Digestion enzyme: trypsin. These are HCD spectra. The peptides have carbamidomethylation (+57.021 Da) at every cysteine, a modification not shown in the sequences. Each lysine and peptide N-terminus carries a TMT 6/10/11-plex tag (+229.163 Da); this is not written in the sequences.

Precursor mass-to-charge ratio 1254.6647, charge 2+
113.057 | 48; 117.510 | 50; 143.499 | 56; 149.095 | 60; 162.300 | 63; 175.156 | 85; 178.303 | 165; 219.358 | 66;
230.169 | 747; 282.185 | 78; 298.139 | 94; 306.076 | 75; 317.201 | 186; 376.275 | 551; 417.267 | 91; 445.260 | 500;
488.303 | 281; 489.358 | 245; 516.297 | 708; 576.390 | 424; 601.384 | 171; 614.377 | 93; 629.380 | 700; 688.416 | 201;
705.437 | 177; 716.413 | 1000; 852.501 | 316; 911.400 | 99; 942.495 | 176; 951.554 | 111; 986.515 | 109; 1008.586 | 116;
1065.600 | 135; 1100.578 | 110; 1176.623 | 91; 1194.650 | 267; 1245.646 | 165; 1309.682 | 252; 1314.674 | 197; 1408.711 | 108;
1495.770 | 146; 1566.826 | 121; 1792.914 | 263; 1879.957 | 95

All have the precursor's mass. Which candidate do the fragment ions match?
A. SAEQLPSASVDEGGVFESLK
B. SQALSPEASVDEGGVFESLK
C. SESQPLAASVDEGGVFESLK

SQALSPEASVDEGGVFESLK, choice B.

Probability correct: 99%
Marked peaks: 230.169 -> cleaved tag; 298.139 -> PEA internal; 317.201 -> b1+; 376.275 -> y1+; 417.267 -> a2+; 445.260 -> b2+; 488.303 -> a3+; 489.358 -> y2+; 516.297 -> b3+; 576.390 -> y3+; 601.384 -> a4+; 629.380 -> b4+; 688.416 -> y4-NH3+; 705.437 -> y4+; 716.413 -> b5+; 852.501 -> y5+; 942.495 -> b7+; 1008.586 -> y7+; 1065.600 -> y8+; 1100.578 -> b9+; 1194.650 -> y9+; 1245.646 -> p-H2O++; 1309.682 -> y10+; 1314.674 -> b11+; 1495.770 -> y12+; 1566.826 -> y13+; 1792.914 -> y15+; 1879.957 -> y16+